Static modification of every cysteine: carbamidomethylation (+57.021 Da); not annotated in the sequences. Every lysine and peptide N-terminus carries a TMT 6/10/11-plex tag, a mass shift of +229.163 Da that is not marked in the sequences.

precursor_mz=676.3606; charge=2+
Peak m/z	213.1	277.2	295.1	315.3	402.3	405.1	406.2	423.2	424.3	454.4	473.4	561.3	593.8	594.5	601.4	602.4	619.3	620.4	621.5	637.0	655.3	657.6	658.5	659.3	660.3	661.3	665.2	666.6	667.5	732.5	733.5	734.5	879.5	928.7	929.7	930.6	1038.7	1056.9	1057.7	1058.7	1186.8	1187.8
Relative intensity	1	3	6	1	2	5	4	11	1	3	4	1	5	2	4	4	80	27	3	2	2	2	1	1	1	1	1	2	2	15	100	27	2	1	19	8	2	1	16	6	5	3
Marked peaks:
  295.1 y(2)
  423.2 y(3)
  619.3 y(5)
  732.5 y(6)
  879.5 y(7)
  402.3 b(2)
  473.4 b(3)
  620.4 b(4)
  733.5 b(5)
  929.7 b(7)
  1057.7 b(8)
  1186.8 b(9)
  277.2 y(2)-H2O
  405.1 y(3)-H2O
  601.4 y(5)-H2O
  667.5 p-H2O^2
  424.3 y(3) isotope
  621.5 b(4) isotope
  734.5 b(5) isotope
  930.6 b(7) isotope
  1058.7 b(8) isotope
  1187.8 b(9) isotope
Best match: TAAFLPVQEM[Oxidation]
Est. probability: 99%
Close rivals: none close
Formula: C58[13C]4H99N12[15N]O18S; Precursor error: +0.8 ppm; Share of listed intensity explained: 90%; Backbone bonds with an ion: 7 of 9; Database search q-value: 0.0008; Protein's organism: Synechococcus sp.; Neutral mass: 1350.707 Da; Peptide ends: one end was not made by the enzyme; Residues the ladder does not order: T1-A2, P6-V7

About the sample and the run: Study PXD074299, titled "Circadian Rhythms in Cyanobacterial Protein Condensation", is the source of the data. Sample: Synechococcus elongatus PCC 7942 = FACHB-805. The study asks how the circadian clock controls glycogen metabolism in the cyanobacterium Synechococcus elongatus PCC 7942, focusing on rhythmic condensation of glycogen synthase GlgA. Cells collected at dawn and dusk were separated into insoluble pellet and soluble supernatant fractions, and their proteomes were compared by TMT-labelled quantitative proteomics. Sample details: strain: PCC 7942; time: dawn; extract: soluble supernatant fraction. Proteolysis was carried out with trypsin. The measurements used Orbitrap Fusion Lumos as the mass spectrometer and CID for fragmentation. Fragment m/z values are accurate only to about 0.5.